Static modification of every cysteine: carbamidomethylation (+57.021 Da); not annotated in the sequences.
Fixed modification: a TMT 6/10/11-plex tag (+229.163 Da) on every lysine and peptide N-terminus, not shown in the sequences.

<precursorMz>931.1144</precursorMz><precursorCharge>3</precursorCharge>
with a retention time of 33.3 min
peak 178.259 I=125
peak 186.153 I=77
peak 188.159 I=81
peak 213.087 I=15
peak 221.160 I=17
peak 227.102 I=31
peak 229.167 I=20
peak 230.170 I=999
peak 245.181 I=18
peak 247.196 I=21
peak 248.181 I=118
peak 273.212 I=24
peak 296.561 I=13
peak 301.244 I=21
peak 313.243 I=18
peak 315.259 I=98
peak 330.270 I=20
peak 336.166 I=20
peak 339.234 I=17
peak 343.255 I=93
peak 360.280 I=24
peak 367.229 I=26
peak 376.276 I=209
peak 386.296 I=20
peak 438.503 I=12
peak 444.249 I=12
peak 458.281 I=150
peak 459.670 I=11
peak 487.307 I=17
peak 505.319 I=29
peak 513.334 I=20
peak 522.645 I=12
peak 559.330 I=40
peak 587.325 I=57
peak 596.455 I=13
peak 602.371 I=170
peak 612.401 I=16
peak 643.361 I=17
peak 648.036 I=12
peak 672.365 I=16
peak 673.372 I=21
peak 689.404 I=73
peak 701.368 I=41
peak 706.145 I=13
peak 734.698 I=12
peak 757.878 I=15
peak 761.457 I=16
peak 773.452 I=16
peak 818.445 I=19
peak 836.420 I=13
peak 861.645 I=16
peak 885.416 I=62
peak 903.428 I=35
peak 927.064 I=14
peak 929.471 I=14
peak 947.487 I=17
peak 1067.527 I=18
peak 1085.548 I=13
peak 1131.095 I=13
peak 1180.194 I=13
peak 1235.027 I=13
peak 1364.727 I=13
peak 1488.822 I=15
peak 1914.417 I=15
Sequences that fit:
#1 IDENS[Phospho]DKEM[Oxidation]EVEESPEK | confident
Modifications: phosphorylation on S5 and oxidation on M9
Explained intensity: 65%
Backbone bonds with an ion: 10 of 16
Taxon: Homo sapiens
Order not shown by the fragments: S5-V11
Fragment matches: y1 376.28 | y2 505.32 | y3 602.37 | y4 689.40 | y5 818.45 | y6 947.49 | b1 343.26 | b2 458.28 | b3 587.33 | b4 701.37 | y2-H2O 487.31 | y6-H2O 929.47 | b6-H3PO4 885.42 | a1 315.26 | a3 559.33 | a4 673.37 | intact tag 230.17

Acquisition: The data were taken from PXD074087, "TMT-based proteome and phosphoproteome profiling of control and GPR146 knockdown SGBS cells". The sample derives from Homo sapiens. Experimental condition: strain: SGBS; material: preadipocyte cells; extract: TiO2-enriched phosphopeptides; multiplexed conditions: control and GPR146 knockdown, 3 replicates each. Digest: trypsin. MS/MS on Orbitrap Fusion Lumos, fragmentation by HCD.